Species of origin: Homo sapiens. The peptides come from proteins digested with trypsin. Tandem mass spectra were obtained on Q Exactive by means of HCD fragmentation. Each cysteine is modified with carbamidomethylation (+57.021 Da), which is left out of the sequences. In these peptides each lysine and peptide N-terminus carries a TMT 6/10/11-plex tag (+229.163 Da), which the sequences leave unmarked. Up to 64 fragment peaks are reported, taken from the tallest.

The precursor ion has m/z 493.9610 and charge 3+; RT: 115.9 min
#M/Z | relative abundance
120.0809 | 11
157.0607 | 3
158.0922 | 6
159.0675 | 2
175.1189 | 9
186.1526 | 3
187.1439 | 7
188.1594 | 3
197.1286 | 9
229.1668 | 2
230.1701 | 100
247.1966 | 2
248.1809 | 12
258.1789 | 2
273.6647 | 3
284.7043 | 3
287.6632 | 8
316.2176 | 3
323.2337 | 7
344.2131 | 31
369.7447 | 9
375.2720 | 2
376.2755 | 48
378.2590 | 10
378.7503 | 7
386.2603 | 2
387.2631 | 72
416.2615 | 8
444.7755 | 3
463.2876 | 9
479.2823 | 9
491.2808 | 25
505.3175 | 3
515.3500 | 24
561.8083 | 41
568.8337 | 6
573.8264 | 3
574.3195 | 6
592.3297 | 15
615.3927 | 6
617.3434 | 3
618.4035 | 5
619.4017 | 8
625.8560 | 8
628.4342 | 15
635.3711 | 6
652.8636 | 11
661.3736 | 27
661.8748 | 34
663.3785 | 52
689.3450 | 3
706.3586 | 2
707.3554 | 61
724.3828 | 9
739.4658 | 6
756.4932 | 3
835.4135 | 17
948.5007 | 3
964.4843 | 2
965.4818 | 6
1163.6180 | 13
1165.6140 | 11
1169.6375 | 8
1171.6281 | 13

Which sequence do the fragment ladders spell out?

At charge 3+, a precursor m/z of 493.9610 gives a neutral mass of 1478.861 Da.

Take a proton (1.007) as the start and read the b series from the N-terminus:
b1 344.2131: +343.2058 = N with the terminal +229.16
b2 491.2808: +147.0677 = F
b3 592.3297: +101.0489 = T
b4 707.3554: +115.0257 = D
b5 835.4135: +128.0581 = Q
b6 948.5007: +113.0872 = L/I
How far from the last b ion to MH+ minus water? 513.36 = a gap that could be K(+229.16) + R

That gives NFTDQL{513.36}; these steps do not settle the rest. Read L as L or I.

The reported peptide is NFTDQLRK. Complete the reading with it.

RK[TMT6plex] weighs 513.359, for the gap of 513.36.
Its calculated mass is 1478.861 Da, and the precursor gives 1478.861.

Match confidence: confident, 99%
Peak identities:
imm(F): 120.0809
intact tag: 230.1701
y2-NH3²⁺: 258.1789
a1: 316.2176
y3²⁺: 323.2337
b1: 344.2131
y1: 376.2755
y4-NH3²⁺: 378.7503
y4²⁺: 387.2631
y5²⁺: 444.7755
a2: 463.2876
b2: 491.2808
y2-NH3: 515.3500
y7²⁺: 568.8337
b3-H2O: 574.3195
b3: 592.3297
y3-NH3: 628.4342
b4-H2O: 689.3450
b4: 707.3554
y4-NH3: 756.4932
b5: 835.4135
b6: 948.5007